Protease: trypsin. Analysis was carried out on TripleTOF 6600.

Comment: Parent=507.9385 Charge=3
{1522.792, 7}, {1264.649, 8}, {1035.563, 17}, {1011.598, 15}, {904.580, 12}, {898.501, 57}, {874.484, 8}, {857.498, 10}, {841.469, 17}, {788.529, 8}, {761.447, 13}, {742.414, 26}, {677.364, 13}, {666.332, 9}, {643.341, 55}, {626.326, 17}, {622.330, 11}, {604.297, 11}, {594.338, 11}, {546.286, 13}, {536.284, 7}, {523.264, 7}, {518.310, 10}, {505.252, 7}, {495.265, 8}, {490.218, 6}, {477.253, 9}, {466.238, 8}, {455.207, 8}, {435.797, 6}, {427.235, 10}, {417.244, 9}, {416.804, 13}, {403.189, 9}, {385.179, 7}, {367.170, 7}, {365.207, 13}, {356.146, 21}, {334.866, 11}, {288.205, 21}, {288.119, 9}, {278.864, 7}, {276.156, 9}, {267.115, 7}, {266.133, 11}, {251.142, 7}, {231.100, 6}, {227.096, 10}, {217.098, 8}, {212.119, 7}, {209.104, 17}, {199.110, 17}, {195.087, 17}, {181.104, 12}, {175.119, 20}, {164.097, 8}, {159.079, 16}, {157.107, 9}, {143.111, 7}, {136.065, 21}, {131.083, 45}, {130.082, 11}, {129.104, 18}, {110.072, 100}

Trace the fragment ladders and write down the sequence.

Precursor record: m/z 507.9385 | charge 3+ | neutral mass 1520.794 Da.

y series | from C-terminus | start H2O + H+ (19.018):
y1 175.119: +156.101 = R
y2 288.205: +113.086 = L/I
y3 417.244: +129.039 = E
y4 546.286: +129.042 = E
y5 643.341: +97.055 = P
y6 742.414: +99.073 = V
y7 841.469: +99.055 = V
y8 898.501: +57.032 = G
y9 1035.563: +137.062 = H
Whole peptide (MH+) minus the last y ion: 486.24 = a gap of unknown composition

The steps fix <gap 486.24>HGVVPEELR, where a mass stands for residues that they leave open. Read L as L or I.

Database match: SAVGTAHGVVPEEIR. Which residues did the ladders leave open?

486.24 Da is SAVGTA, whose residues add up to 486.244.
The whole peptide comes to 1520.795 Da, against 1520.794 measured.

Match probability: 0.99
Ion assignments: imm. H = 110.072, a2 = 131.083, y1-H2O = 157.107, b2 = 159.079, y1 = 175.119, internal HG = 195.087, internal AH = 209.104, y2 = 288.205, internal PEE = 356.146, internal GTAH = 367.170, y3 = 417.244, y4 = 546.286, y5-NH3 = 626.326, y5 = 643.341, y6 = 742.414, y7 = 841.469, y8 = 898.501, y9 = 1035.563, y12 = 1264.649